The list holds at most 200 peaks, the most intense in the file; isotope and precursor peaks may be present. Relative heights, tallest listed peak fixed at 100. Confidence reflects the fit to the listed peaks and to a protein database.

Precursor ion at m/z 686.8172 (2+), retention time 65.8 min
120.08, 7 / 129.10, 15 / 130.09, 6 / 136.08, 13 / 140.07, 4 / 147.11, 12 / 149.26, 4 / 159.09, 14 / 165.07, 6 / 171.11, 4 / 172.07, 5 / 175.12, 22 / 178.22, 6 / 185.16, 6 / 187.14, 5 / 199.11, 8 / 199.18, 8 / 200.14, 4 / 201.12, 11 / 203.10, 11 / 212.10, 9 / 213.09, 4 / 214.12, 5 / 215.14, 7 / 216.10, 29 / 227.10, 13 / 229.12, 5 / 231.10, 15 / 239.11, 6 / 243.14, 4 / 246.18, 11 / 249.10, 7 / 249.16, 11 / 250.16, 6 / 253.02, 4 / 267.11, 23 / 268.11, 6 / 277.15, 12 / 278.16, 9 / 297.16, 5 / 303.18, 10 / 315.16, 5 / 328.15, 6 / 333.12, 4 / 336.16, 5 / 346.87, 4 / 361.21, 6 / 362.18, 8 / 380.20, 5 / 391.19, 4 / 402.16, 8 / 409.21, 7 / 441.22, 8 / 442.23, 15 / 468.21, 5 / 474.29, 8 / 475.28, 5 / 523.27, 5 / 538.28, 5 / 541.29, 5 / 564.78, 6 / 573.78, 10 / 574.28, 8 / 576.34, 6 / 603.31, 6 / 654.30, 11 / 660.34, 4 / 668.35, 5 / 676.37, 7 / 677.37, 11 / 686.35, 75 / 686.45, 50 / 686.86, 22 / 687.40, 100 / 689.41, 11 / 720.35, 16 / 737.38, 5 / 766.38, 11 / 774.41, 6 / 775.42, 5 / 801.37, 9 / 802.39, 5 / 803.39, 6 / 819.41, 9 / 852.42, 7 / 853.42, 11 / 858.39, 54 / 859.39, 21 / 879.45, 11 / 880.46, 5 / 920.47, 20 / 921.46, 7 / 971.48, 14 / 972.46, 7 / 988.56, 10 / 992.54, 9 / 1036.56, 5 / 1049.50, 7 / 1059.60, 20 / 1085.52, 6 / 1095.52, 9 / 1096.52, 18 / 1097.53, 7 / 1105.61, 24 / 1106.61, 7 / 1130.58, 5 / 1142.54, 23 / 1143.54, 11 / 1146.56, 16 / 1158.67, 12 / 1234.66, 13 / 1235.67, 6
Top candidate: TEGNIGFMNYAR, probability 0.99
PTMs: none
Molecular formula: C59H89N17O19S
Calculated mass: 1371.6241 Da
Intensity explained: 19%
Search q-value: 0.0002
Source protein: Long-chain fatty acid transport protein 2 (SLC27A2, O14975)
Position in protein: 365-376
Protein's organism: Homo sapiens
Precursor neutral mass: 1371.620 Da
Fragment matches:
858.39,y_7
1142.54,y_10
175.12,y_1
859.39,y_7 isotope
231.10,b_2
971.48,y_8
136.08,imm Y
203.10,a_2
654.30,y_5
1143.54,y_10 isotope
801.37,y_6
402.16,b_4
120.08,imm F
1085.52,y_9
523.27,y_4
213.09,b_2-H2O

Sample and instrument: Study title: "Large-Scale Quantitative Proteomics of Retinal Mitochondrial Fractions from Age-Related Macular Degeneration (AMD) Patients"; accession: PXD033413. Species: Homo sapiens. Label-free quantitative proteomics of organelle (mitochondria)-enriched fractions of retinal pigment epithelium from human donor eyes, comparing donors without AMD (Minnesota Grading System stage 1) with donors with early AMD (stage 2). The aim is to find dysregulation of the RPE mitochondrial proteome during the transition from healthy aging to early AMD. The sample: material: retinal pigment epithelium, organelle-enriched fraction; clinical group: early AMD (Minnesota Grading System stage 2). Digestion of the proteins employed trypsin. Measurements were performed with Orbitrap Fusion Lumos as the instrument.